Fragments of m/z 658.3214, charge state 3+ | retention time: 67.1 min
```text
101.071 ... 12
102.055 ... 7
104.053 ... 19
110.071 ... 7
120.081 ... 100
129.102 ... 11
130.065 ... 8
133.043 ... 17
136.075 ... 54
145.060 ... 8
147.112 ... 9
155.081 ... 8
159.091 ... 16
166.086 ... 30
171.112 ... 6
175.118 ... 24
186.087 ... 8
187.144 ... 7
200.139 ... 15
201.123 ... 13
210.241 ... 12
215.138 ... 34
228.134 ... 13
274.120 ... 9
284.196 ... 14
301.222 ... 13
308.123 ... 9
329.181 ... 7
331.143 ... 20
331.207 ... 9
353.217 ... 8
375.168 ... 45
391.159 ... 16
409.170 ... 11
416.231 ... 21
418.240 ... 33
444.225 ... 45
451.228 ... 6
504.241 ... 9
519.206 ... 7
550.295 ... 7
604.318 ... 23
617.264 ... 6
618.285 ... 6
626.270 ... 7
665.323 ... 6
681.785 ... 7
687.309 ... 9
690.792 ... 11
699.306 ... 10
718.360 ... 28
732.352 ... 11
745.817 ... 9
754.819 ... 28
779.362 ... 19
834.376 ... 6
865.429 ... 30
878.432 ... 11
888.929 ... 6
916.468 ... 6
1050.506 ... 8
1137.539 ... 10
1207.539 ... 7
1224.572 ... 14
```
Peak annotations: y1 = 175.118, y3 = 331.207, y4 = 418.240, y5 = 604.318, y6 = 718.360, y7 = 865.429, y9 = 1050.506, y10 = 1137.539, y11 = 1224.572, b2 = 145.060, b3 = 308.123, b4 = 409.170, y11-NH3 = 1207.539, b4-H2O = 391.159, b5-H2O = 504.241, b6-H2O = 618.285, b7-NH3 = 732.352, internal GQ = 186.087, internal TI-CO = 187.144, internal IN-CO = 200.139, internal IS = 201.123, internal TI = 215.138, internal IN = 228.134, internal WS = 274.120, internal TIN = 329.181, immonium Q = 101.071, immonium F = 120.081, immonium Y = 136.075, immonium W = 159.091
Peptide: SGYTINISSGQFNWSGVR - 99%
Elemental formula: C87H129N25O28 | Calculated mass: 1971.9439 Da | Explained intensity: 54% | Bonds covered: 12 of 17 | From protein: Uncharacterized protein LOC116297774 (LOC116297774, A0A6P8I9T8) | Position in protein: 70-87 | Measured neutral mass: 1971.942 Da | Order taken from the database: S1-G2, I5-I7, G10-Q11, G16-V17

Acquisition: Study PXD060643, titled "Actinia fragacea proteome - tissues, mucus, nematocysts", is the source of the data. Source species: Actinia fragacea. Sample details: material: nematocysts; extract: SDT buffer protein extract, trypsin digest. Proteolytic enzyme: trypsin. The spectra were recorded on Q Exactive HF.